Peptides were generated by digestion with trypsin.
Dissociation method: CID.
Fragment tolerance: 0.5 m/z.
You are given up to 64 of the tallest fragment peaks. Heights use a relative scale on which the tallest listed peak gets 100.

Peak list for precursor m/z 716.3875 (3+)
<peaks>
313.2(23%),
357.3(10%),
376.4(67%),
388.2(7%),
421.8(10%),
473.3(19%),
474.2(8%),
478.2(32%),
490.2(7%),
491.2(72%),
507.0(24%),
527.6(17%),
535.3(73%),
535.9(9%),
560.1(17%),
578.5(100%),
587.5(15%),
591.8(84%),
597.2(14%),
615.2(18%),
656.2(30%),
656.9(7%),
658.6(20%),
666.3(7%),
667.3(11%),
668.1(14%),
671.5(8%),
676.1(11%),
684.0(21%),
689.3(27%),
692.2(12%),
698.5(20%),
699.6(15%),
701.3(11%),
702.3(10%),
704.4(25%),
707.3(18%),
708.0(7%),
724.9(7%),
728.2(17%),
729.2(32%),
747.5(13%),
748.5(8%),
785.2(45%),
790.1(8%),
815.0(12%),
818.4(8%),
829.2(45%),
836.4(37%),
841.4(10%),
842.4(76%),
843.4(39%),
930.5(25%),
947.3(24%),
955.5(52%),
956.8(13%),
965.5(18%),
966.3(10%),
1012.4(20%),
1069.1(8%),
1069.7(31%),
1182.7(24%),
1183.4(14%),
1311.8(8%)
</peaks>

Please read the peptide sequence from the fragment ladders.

Precursor m/z = 716.3875, charge = 3+, neutral mass = 2146.141 Da.

Beginning at water plus a proton (19.018), read the y ions from the C-terminus:
y1 376.4: +357.4 = K(+229.16)
y2 491.2: +114.8 = D
y3 578.5: +87.3 = S
y4 707.3: +128.8 = E
y5 836.4: +129.1 = E
y6 965.5: +129.1 = E
Intact peptide (MH+) less the final y ion: 1181.6 = an unread stretch

The b ladder begins at 1.007 (a proton) and is read from the N-terminus:
b? 729.2: +728.2 = an unread stretch
b? 842.4: +113.2 = L/I
b? 955.5: +113.1 = L/I
b? 1069.7: +114.2 = possibly N, or G + G
b? 1182.7: +113.0 = L/I
b? 1311.8: +129.1 = E

Together the steps give (728.2 Da)LL(114.2 Da)LEEESDK[+229.1629], with each open stretch written as its mass. Read L as L or I.

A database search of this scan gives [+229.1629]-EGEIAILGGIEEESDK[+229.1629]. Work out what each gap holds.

The gap of 728.2 is [+229.1629]-EGEIA, calculated 728.391.
The gap of 114.2 is GG, calculated 114.043.
Calculated mass 2146.141 Da; observed 2146.141 Da.

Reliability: 99%
Peak identities: 376.4 (y_1), 491.2 (y_2), 578.5 (y_3), 707.3 (y_4), 836.4 (y_5), 965.5 (y_6), 597.2 (y_9^2), 729.2 (b_5), 842.4 (b_6), 955.5 (b_7), 507.0 (b_8^2), 1069.7 (b_9), 535.3 (b_9^2), 1182.7 (b_10), 591.8 (b_10^2), 1311.8 (b_11), 656.2 (b_11^2), 785.2 (b_13^2), 829.2 (b_14^2), 473.3 (y_2-H2O), 689.3 (y_4-H2O), 818.4 (y_5-H2O), 388.2 (a_2), 474.2 (y_2-H2O M+1), 843.4 (b_6 M+1), 966.3 (y_6 M+1)